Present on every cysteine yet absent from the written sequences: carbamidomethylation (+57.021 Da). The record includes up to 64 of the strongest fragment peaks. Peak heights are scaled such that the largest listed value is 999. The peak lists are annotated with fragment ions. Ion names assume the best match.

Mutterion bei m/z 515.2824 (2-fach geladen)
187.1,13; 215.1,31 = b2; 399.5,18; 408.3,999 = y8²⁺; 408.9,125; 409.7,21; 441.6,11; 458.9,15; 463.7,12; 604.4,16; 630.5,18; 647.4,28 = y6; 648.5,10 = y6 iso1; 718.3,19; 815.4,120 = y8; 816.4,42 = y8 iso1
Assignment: LTPAQKTAAE [0.99]
Modified residues: none
Mass error: +0.0 ppm
Explained intensity: 82%
Cleavages seen: 2 of 9
Protein match: Protein psi1 (psi1, Q09912)
Location: 368-377
Taxon: Schizosaccharomyces pombe
Neutral mass: 1028.550 Da
Stretches of unproven order: L1-T2, P3-A4, Q5-E10

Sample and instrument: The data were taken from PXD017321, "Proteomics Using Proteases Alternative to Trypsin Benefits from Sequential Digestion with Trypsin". The sample was obtained from Schizosaccharomyces pombe OY26. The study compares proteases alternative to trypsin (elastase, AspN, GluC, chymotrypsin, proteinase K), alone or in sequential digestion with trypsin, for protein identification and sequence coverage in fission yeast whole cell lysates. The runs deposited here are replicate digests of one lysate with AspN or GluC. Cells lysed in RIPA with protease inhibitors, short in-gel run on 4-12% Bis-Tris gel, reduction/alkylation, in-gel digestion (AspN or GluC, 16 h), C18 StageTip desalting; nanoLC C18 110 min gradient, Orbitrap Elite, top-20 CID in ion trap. Experimental condition: strain: oy26; material: whole cell lysate; extract: in-gel digest with GluC. Digestion: Glu-C. Run on LTQ Orbitrap Elite, fragmented with CID. Low-resolution MS/MS; allow 0.5 m/z on fragment masses.